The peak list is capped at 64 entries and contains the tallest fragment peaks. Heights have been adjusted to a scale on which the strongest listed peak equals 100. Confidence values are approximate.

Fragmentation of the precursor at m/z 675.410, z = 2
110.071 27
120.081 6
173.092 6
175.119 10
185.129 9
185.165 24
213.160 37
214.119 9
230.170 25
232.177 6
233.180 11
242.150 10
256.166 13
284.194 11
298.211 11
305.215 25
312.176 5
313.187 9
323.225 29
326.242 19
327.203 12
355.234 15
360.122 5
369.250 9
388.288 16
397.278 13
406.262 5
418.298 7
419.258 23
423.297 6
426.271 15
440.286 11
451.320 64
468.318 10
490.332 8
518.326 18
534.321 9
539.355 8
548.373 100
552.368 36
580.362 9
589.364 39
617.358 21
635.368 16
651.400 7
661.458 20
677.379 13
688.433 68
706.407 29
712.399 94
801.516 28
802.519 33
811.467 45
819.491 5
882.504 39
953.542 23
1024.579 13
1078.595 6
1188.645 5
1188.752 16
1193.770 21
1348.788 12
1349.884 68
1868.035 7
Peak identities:
y1 +K[+304.2071] 451.320
y2 +T 552.368
y3 +C[+57.0215] 712.399
y4 +V 811.467
y5 +A 882.504
y6 +A 953.542
y7 +A 1024.579
b2 +VL 213.160
b3 +L 326.242
b4 +A 397.278
b5 +A 468.318
b6 +A 539.355
y9-NH3^2 617.358
a2 185.165
internal AAA 214.119
internal AAV 242.150
internal LAA 256.166
internal LLA 298.211
internal AAAV 313.187
internal LAAA 327.203
internal LLAA 369.250
intact tag 305.215
Interpretation: VLLAAAVC[+57.0215]TK[+304.2071]
Est. probability: 99%
Elemental formula: C54[13C]7H109N13[15N]2O16S; Calculated mass: 1348.8073 Da; Intensity explained: 41%; Backbone bonds with an ion: 8 of 9; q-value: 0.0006; Protein: Coatomer subunit delta (Arcn1, Q66H80); Location: 2-11; Taxon: Rattus norvegicus

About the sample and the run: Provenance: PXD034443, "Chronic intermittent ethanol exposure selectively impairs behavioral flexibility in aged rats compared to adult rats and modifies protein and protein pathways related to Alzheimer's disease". The origin of the sample is Rattus norvegicus. Experimental condition: material: hippocampus; time: young adult (8 weeks old at start); tmt mix: ethanol gavage and water gavage rats; fraction: 13. Enzymatic digestion was performed using trypsin. Instrument = Q Exactive HF.